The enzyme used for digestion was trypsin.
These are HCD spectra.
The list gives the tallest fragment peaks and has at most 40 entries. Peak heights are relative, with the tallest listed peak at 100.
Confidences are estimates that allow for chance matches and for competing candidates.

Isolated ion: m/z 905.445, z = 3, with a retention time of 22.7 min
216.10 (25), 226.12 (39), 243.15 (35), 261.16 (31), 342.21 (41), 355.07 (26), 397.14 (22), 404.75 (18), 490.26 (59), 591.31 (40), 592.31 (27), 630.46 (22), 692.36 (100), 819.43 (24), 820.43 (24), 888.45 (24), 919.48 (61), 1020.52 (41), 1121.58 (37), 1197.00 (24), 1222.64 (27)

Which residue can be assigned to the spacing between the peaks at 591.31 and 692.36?
Observed 101.05, residue mass 101.05, matched to threonine (T).

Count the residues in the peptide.
Residue count: 24.

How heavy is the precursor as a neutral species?
Using (m/z − 1.00728) × 3, the mass is 2713.313 Da.

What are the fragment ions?
216.10 int(NT), 226.12 b2-NH3, 243.15 b2, 261.16 y2, 342.21 b3, 490.26 y4, 591.31 y5, 592.31 b5, 692.36 y6, 819.43 b7, 820.43 b7 iso1, 919.48 y8, 1020.52 y9, 1121.58 y10, 1222.64 y11

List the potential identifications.
1) NKVSYNLNTTNENTTTNITTTQNK (99%)

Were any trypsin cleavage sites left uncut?
Missed sites: 1, after K2.

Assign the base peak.
m/z 692.36 is due to y6, that is, the last 6 residues (TTTQNK), charge 1+.